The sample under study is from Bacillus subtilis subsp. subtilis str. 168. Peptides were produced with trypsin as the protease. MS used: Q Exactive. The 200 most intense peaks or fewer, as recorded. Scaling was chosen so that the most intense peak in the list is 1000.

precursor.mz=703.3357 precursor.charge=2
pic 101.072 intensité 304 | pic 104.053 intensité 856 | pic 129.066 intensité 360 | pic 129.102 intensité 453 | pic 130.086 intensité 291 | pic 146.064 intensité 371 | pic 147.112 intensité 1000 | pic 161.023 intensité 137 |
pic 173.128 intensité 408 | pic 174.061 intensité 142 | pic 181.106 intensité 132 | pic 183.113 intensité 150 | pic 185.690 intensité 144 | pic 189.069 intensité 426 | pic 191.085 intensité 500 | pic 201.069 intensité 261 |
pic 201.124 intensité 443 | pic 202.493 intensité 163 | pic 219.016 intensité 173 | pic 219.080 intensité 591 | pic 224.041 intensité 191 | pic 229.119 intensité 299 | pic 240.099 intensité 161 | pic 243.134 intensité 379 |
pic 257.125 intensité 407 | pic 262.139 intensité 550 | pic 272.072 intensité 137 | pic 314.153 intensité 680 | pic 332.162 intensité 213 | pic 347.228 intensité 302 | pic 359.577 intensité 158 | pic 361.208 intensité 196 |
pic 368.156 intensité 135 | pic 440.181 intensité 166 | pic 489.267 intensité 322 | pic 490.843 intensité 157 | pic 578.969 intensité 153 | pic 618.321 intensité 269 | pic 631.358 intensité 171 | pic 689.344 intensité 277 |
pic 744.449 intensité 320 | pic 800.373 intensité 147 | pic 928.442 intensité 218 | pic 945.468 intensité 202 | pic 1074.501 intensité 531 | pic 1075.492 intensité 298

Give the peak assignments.
147.112 y1 +K, 262.139 y2 +D, 361.208 y3 +V, 489.267 y4 +Q, 689.344 y6 +AE, 945.468 y8 +QQ, 1074.501 y9 +E, 219.080 b2 +MS, 332.162 b3 +I, 129.102 y1-H2O, 130.086 y1-NH3, 800.373 y7-NH3, 928.442 y8-NH3, 201.069 b2-H2O, 314.153 b3-H2O, 191.085 a2, 173.128 internal SI-CO, 183.113 internal SI-H2O, 201.124 internal SI, 243.134 internal IE, 257.125 internal QQ, 101.072 immonium Q, 104.053 immonium M

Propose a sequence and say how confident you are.
MSIEQQAEQVDK, confident, 99%

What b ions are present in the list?
b2 and b3.

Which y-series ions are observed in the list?
y1, y2, y3, y4, y6, y8 and y9.